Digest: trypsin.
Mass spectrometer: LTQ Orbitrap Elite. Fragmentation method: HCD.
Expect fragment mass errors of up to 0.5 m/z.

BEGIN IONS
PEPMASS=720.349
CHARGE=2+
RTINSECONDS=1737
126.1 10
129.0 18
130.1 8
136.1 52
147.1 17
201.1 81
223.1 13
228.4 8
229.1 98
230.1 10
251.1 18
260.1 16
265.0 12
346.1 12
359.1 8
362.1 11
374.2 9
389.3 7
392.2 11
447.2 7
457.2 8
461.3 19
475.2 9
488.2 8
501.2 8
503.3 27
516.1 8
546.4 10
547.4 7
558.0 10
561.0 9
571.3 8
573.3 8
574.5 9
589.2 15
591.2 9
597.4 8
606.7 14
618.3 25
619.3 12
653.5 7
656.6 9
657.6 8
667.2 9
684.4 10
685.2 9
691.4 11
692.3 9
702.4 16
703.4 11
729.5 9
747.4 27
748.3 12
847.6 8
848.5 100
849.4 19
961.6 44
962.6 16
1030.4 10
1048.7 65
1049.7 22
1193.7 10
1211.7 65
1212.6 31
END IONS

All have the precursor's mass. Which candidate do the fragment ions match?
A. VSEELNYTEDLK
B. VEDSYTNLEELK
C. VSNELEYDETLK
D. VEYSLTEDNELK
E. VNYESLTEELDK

VEYSLTEDNELK, candidate D. Number of matched b and y ions: 3 for A, 6 for B, 2 for C, 14 for D and 2 for E.

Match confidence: 99%
Marked peaks:
848.5  y7
229.1  b2
201.1  a2
1211.7  y10
1048.7  y9
136.1  imm(Y)
961.6  y8
1212.6  y10 isotope
503.3  y4
747.4  y6
618.3  y5
1049.7  y9 isotope
461.3  b4-H2O
849.4  y7 isotope
129.0  y1-H2O
147.1  y1
962.6  y8 isotope
260.1  y2
748.3  y6 isotope
619.3  y5 isotope
392.2  b3
374.2  b3-H2O
389.3  y3